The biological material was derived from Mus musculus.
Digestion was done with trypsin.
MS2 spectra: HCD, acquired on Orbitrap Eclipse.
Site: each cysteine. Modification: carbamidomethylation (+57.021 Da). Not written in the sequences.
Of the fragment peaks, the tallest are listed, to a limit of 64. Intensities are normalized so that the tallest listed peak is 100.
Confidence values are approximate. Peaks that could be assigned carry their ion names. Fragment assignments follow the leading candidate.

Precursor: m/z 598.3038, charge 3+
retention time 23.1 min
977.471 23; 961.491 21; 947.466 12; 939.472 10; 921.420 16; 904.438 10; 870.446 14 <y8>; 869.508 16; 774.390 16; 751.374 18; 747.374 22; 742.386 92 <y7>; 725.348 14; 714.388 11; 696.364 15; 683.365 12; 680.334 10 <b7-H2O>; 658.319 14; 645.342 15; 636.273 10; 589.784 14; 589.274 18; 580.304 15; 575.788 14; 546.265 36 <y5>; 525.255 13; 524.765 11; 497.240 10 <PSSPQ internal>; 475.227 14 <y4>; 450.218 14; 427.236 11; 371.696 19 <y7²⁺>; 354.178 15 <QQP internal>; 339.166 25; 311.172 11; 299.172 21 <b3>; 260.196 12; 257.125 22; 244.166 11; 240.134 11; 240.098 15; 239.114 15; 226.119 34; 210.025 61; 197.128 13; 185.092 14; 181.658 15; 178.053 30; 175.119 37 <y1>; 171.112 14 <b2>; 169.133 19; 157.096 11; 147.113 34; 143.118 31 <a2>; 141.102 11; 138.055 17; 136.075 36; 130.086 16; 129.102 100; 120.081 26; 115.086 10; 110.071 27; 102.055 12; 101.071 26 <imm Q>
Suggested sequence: AVQQPSSPQQPVAGS[Formyl]QR, probable, 85%
PTMs: formylation on S15
Bond coverage: 7 of 16
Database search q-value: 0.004
Organism: Mus musculus
Residues the ladder does not order: A1-V2, Q4-Q9, P11-V12, G14-Q16